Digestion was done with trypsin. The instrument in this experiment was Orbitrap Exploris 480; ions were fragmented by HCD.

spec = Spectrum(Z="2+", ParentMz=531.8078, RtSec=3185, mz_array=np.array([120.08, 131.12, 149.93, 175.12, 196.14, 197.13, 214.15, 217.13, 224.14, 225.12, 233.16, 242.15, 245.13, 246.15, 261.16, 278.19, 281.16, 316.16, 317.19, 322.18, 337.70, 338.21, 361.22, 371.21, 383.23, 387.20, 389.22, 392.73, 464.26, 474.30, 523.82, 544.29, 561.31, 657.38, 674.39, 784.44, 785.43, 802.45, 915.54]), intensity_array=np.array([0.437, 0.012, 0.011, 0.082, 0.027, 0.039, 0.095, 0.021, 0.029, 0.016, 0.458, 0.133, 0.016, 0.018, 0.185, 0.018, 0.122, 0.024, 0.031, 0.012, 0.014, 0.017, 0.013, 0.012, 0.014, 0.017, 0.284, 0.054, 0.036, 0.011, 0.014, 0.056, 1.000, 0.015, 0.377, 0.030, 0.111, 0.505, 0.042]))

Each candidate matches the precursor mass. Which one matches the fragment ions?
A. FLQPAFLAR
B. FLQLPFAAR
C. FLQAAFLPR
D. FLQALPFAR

Option: B; peptide: FLQLPFAAR. Compare the matched b and y ions: 8 for A, 12 for B, 7 for C and 8 for D.

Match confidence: 0.99
Peak labels: 175.12: y1 | 246.15: y2 | 317.19: y3 | 464.26: y4 | 561.31: y5 | 281.16: y5^2 | 674.39: y6 | 337.70: y6^2 | 802.45: y7 | 915.54: y8 | 261.16: b2 | 389.22: b3 | 544.29: y5-NH3 | 785.43: y7-NH3 | 371.21: b3-H2O | 233.16: a2 | 361.22: a3 | 214.15: LQ-CO internal | 217.13: PF-CO internal | 242.15: LQ internal | 245.13: PF internal | 316.16: PFA internal | 387.20: PFAA internal | 120.08: imm F